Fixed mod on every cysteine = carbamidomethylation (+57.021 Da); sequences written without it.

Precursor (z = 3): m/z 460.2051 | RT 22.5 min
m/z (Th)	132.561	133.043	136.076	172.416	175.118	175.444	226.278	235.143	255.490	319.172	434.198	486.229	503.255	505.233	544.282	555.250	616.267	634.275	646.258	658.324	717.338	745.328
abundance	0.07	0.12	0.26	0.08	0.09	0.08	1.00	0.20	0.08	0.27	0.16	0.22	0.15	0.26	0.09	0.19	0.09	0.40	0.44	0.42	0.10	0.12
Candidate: REAECVEADSGR
Assignment confidence: 99%
Modified residues: only the fixed ones
Explained intensity: 44%
Bond coverage: 7 of 11
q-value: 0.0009
Neutral mass: 1377.593 Da
Stretches of unproven order: R1-E4, S10-G11
Assignments: C(cam) immonium at 133.043 | y1 at 175.118 | y3 at 319.172 | y4 at 434.198 | b4 at 486.229 | y5 at 505.233 | y6-H2O at 616.267 | y6 at 634.275 | b5 at 646.258 | b6 at 745.328

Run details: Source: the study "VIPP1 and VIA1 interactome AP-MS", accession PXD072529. Species in the dataset: Synechocystis sp. PCC 6803 and Chlamydomonas reinhardtii. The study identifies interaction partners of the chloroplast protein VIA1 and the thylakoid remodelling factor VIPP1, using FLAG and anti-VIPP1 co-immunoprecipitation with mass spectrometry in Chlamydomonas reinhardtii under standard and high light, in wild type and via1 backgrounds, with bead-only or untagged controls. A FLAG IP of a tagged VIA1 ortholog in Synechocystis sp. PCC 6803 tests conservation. Peptides were produced with trypsin as the protease. Peptides were fragmented with HCD.